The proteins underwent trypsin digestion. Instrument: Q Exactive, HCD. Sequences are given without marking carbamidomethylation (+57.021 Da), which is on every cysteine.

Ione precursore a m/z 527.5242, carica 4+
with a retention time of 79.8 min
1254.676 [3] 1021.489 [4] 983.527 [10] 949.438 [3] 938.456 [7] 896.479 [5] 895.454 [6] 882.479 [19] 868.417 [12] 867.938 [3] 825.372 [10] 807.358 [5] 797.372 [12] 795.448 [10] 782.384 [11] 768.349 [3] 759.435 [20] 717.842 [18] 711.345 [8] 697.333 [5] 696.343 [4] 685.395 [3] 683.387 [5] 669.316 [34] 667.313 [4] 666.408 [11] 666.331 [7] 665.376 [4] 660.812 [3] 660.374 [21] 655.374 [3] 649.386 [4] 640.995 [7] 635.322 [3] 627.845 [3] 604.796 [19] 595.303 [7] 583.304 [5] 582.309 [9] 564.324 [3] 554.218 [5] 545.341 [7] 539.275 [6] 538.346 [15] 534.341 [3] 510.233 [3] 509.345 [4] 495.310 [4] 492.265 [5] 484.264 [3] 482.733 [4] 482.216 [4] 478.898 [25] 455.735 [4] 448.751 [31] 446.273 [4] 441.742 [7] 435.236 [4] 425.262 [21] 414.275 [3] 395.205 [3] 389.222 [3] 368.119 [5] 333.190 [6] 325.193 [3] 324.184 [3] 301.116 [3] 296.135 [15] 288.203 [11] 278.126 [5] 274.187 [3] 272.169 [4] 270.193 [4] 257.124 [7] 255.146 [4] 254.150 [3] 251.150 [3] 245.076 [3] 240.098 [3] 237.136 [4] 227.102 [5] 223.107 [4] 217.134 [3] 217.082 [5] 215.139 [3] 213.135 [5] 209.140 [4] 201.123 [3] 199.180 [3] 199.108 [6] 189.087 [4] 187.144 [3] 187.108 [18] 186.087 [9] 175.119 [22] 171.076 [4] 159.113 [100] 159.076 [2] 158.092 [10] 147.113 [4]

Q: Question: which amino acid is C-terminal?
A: The residue is arginine (R).

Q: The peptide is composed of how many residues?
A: 19 amino acid residues.

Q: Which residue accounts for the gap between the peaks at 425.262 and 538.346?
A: The two peaks differ by 113.084; this matches leucine or isoleucine (L/I), residue mass 113.084.

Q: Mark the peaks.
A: 158.09: y1-NH3, 159.11: a2, 175.12: y1, 187.11: b2, 213.14: y3^2+, 270.19: y2-H2O, 288.20: y2, 325.19: y5-NH3^2+, 368.12: int(DDH), 389.22: y6-H2O^2+, 425.26: y3, 441.74: y7^2+, 492.27: y8^2+, 538.35: y4, 627.85: y11^2+, 641.00: y17^3+, 666.41: y5, 795.45: y6, 867.94: y15^2+, 882.48: y7, 983.53: y8, 1254.68: y11

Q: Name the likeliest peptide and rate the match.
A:
#1 SVSVDDHLTGLTSEQIHLR | confident